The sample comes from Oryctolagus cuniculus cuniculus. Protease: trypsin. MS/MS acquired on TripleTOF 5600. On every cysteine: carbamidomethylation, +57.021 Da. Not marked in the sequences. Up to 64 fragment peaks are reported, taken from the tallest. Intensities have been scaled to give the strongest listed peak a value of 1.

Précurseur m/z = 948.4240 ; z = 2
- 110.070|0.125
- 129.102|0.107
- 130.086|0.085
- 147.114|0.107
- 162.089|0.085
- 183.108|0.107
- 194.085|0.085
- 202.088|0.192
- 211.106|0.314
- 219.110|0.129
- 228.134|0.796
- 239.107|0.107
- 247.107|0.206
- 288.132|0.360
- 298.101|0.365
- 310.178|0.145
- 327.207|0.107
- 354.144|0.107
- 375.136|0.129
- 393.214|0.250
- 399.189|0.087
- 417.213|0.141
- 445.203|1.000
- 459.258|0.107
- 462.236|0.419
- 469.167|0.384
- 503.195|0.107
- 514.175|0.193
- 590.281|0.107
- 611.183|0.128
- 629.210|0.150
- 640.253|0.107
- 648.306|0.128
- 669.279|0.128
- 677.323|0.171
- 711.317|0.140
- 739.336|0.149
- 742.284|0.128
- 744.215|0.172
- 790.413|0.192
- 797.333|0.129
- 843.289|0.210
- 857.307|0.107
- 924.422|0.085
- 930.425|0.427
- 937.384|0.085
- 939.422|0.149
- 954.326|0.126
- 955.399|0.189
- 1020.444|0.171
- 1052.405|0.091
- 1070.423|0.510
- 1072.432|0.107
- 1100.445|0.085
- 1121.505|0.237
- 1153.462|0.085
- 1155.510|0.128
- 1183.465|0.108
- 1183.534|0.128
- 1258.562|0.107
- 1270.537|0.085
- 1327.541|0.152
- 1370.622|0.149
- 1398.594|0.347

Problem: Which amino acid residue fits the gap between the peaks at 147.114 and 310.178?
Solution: The residue mass of tyrosine (Y) is 163.063, which matches the gap of 163.064.

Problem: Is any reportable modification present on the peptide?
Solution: No modification to report.

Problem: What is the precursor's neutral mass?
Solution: Take the m/z, subtract 1.00728, multiply what remains by 2, and you get 1894.833 Da.

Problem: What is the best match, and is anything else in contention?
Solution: VQVDCHTDDISGASTYK
Certainty: 99%

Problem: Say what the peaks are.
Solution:
y1	147.11
y2	310.18
b2	228.13
b3	327.21
b8	955.40
b9	1070.42
b11	1270.54
b12	1327.54
b13	1398.59
y1-H2O	129.10
y1-NH3	130.09
y3-H2O	393.21
y9-NH3	924.42
y9-H2O++	462.24
b2-NH3	211.11
b8-H2O	937.38
b9-H2O	1052.41
parent-H2O++	939.42
HTD internal	354.14
VDC internal	375.14
HTDD internal	469.17
QVDC internal	503.20
DCHT internal	514.18
immonium H	110.07